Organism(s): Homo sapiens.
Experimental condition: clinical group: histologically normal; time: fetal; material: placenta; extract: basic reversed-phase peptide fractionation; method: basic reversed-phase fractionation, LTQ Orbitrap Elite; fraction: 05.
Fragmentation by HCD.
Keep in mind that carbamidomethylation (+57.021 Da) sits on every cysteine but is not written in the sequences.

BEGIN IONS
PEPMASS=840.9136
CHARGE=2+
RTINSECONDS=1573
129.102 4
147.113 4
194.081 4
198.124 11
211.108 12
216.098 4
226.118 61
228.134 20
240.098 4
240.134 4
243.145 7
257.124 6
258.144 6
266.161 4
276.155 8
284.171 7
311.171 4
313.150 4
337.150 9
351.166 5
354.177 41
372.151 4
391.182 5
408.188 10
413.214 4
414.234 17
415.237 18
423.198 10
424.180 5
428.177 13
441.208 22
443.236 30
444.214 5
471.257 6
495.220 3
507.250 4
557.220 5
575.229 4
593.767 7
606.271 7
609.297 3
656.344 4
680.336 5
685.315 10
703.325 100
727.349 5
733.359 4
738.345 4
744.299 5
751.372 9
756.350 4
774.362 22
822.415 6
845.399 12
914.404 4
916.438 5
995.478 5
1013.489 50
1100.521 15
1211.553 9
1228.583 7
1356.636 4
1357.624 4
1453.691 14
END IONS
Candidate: VQPQQSPAAAPGGTDEK, 99%
Modified residues: none | Monoisotopic mass: 1679.8115 Da | Mass error: +0.7 ppm | Backbone bonds with an ion: 13 of 16 | Protein: 26S proteasome non-ATPase regulatory subunit 2 (PSMD2, Q13200) | Residues: 11-27 | Species: Homo sapiens | Measured neutral mass: 1679.813 Da | Residues the ladder does not order: V1-Q2, G12-T14
Identified fragments:
- 703.33: y7
- 226.12: int QP
- 1013.49: y11
- 354.18: int QPQ
- 774.36: y8
- 441.21: int PQQS
- 228.13: b2
- 1100.52: y12
- 1453.69: y15
- 428.18: int PGGTD
- 845.40: y9
- 211.11: b2-NH3
- 198.12: int QP-CO
- 423.20: y9^2
- 685.32: y7-H2O
- 1211.55: y13-NH3
- 276.16: y2
- 1228.58: y13
- 606.27: y6
- 258.14: y2-H2O
- 257.12: int QQ
- 916.44: y10
- 557.22: int PGGTDE
- 995.48: y11-H2O
- 727.35: y15^2
- 391.18: y3
- 147.11: y1
- 240.13: int PAA
- 1356.64: y14
- 507.25: y11^2
- 756.35: y8-H2O
- 311.17: int PAAA
- 129.10: y1-H2O
- 313.15: int QSP
- 216.10: int QS
- 609.30: int PQQSPA